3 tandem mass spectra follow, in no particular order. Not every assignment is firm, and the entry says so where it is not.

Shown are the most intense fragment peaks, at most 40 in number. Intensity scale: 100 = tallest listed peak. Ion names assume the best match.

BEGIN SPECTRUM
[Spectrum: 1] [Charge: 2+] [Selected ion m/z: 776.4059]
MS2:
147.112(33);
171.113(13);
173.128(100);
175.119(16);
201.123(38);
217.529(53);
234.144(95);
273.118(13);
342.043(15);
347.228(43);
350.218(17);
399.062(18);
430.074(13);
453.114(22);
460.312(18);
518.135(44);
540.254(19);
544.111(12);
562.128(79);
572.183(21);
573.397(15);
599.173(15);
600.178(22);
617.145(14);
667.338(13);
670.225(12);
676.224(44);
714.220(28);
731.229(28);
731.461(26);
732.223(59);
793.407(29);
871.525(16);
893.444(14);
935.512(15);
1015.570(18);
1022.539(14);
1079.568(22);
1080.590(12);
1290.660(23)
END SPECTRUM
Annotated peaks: no ion series assigned
Peptide call: unknown

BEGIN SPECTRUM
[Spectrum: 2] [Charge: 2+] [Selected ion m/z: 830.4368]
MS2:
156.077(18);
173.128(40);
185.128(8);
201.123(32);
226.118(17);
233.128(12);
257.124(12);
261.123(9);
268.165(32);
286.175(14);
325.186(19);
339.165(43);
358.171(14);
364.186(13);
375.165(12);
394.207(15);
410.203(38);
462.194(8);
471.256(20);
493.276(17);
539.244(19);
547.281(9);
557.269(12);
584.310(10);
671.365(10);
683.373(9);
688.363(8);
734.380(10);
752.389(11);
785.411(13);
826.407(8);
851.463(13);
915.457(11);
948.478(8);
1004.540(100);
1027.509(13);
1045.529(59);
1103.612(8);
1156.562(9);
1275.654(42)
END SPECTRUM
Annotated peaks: no ion series assigned
Peptide call: unknown

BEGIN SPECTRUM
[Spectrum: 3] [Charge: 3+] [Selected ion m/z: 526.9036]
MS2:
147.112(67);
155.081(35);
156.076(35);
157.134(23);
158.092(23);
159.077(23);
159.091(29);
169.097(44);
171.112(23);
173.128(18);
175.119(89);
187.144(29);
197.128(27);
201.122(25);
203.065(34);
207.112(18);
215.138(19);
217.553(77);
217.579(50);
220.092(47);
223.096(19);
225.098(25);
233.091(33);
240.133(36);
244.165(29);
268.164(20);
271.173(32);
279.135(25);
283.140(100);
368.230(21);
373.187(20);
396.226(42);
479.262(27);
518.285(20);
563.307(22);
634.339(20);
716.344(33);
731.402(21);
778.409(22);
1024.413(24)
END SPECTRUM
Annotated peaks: no ion series assigned
Peptide call: none found

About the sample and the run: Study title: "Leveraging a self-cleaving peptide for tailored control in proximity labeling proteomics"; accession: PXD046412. Taxon: Homo sapiens. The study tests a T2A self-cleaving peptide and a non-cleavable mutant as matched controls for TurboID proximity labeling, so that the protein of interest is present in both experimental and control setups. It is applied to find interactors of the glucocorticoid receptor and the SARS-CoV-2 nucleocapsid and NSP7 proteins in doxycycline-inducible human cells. The digest was prepared with trypsin. Analysis was carried out on Q Exactive HF. Fragments with a clear isotope pattern were recalculated as singly charged ions.